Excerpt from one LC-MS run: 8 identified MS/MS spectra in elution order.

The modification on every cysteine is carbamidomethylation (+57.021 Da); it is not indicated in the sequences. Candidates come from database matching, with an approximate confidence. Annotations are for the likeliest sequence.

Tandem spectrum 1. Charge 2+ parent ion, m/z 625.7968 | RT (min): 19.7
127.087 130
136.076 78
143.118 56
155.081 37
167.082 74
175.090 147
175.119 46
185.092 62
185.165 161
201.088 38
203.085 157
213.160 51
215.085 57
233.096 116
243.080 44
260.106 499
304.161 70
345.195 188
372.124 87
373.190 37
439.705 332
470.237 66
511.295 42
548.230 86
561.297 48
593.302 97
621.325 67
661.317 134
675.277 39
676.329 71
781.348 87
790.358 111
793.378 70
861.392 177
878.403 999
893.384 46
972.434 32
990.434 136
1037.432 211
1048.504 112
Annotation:
878.40	y8
260.11	b3
439.71	y8(2+)
345.20	a4
203.09	b2
175.09	a2
1048.50	y10
781.35	y7
621.33	y6
675.28	int PCSTTQ
373.19	b4
Candidate sequences:
1. AMGLPCSTTQGK [probable, 90%]
Looks chimeric with: EMEAELEDER/2 at m/z 625.76, with y1 175.12, y2 304.16, y4 548.23, y5 661.32, y6 790.36, y7 861.39, y8 990.43

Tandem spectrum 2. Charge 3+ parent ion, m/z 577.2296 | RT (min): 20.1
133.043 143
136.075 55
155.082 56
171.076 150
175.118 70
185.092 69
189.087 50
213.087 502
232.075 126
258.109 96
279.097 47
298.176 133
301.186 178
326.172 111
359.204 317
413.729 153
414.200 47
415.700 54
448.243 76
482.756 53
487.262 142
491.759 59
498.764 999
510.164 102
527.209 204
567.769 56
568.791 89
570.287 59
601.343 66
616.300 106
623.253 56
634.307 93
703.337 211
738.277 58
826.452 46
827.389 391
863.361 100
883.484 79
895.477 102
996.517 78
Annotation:
359.20	y3
703.34	y6
133.04	C(cam) immonium
487.26	y4
232.08	b2
616.30	y5
510.16	b4
863.36	y7
175.12	y1
738.28	b6
623.25	b5
136.08	Y immonium
Candidate sequences:
1. ACYDIDECSEQPSR [confident, 99%]

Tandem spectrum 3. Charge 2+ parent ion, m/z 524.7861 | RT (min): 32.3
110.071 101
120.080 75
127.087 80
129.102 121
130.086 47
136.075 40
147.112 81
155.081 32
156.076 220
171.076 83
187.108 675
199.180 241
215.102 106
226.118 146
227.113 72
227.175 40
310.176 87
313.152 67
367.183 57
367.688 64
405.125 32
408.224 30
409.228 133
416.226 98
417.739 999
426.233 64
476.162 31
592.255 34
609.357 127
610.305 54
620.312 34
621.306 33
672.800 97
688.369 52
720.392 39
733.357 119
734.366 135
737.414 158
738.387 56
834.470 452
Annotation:
417.74	y7(2+)
187.11	a2
834.47	y7
737.41	y6
226.12	int PQ
409.23	y7-NH3(2+)
609.36	y5
129.10	y1-H2O
215.10	b2
310.18	y2
147.11	y1
313.15	int PQS
426.23	int PQSI
688.37	int PQSIVY
130.09	y1-NH3
136.08	Y immonium
720.39	y6-NH3
Candidate sequences:
1. DVPQSIVYK [confident, 98%]

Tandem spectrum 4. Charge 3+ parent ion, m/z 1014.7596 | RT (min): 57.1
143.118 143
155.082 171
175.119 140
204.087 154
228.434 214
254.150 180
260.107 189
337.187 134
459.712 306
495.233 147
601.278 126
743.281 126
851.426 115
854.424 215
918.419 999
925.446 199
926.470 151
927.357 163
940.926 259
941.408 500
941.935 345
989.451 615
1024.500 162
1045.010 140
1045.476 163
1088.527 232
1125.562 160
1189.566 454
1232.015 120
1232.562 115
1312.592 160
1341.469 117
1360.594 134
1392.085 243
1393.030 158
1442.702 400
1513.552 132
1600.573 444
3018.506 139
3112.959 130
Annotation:
918.42	y7
989.45	y8
1189.57	y10
1600.57	b12
1442.70	y13
459.71	y7(2+)
1392.09	y23(2+)
1088.53	y9
854.42	y7-CH4SO
260.11	b2
254.15	int PGV
155.08	int PG
927.36	b15(2+)
495.23	y8(2+)
1045.01	y18(2+)
175.12	y1
1513.55	b11
Candidate sequences:
1. MQCCCDVGRCWSPGVTVAPEM(ox)CPIR [probable, 90%]

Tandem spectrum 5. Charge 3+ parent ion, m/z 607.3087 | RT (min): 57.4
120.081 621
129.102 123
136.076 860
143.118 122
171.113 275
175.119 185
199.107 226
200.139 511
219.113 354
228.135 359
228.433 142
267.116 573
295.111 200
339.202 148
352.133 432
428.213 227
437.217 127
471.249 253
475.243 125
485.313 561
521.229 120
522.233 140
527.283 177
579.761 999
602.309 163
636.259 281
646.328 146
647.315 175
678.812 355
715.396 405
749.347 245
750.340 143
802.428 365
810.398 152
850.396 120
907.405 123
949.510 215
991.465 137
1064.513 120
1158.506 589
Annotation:
120.08	F immonium
485.31	y4
200.14	a2
715.40	y6
802.43	y7
228.14	b2
428.21	b4
949.51	y8
527.28	b5
647.32	y11(2+)
339.20	int PLQ
129.10	y1-H2O
1064.51	y9
Candidate sequences:
1. NLEAVQTDFSTEPLQK [confident, 99%]

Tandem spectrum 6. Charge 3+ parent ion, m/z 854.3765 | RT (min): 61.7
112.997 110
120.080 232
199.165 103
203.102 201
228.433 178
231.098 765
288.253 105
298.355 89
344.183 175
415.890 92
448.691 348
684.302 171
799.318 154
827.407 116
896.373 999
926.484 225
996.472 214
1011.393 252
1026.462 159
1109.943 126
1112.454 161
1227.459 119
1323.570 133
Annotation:
896.37	y7
231.10	b2
448.69	y7(2+)
1011.39	y8
120.08	F immonium
926.48	b8
203.10	a2
344.18	b3
684.30	y5
1112.45	y9
799.32	y6
1227.46	y10
827.41	b7
Candidate sequences:
1. TELPEKEVFSSSDTDPDMAFCR [probable, 90%]

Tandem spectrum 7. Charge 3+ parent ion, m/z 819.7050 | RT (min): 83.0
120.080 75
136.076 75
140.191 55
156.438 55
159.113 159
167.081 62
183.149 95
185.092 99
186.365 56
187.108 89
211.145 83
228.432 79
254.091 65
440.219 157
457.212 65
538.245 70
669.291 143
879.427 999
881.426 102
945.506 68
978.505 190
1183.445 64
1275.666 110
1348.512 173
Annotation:
879.43	y7
978.51	y8
1348.51	b13-H2O
159.11	a2
440.22	y7(2+)
669.29	y5
1275.67	y11
185.09	int PS
183.15	int PI-CO
187.11	b2
211.15	int PI
120.08	F immonium
538.25	y4
457.21	int PIMD
167.08	int PS-H2O
Candidate sequences:
1. SVSSDLGCTCDPSIVPIMDFEK [probable, 90%]

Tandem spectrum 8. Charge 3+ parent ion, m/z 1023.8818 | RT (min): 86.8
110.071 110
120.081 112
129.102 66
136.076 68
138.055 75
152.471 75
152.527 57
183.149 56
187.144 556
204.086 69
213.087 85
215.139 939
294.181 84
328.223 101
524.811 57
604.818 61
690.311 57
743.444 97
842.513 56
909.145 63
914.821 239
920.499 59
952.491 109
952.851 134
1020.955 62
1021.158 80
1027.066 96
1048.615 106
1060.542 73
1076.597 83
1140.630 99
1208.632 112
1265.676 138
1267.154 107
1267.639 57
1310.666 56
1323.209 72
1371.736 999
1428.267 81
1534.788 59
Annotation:
1371.74	y23(2+)
215.14	b2
187.14	a2
1265.68	y21(2+)
1208.63	y10
120.08	F immonium
328.22	b3
1140.63	y19(2+)
1027.07	y17(2+)
213.09	int PD
294.18	y2
1076.60	y18(2+)
1428.27	y24(2+)
1323.21	y22(2+)
136.08	Y immonium
129.10	y1-H2O
604.82	y10(2+)
690.31	int PDSYQV
Candidate sequences:
1. TLIPDSYQVTLRPYLTPNEQGLYIFK [probable, 90%]

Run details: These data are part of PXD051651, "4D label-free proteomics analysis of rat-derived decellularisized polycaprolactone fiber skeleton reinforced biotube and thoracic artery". The biological source of the sample is Rattus norvegicus. Recorded for this sample: material: decellularized polycaprolactone fiber reinforced biotube. Proteins were subjected to digestion with trypsin. Instrument: Orbitrap Fusion; fragmentation: HCD.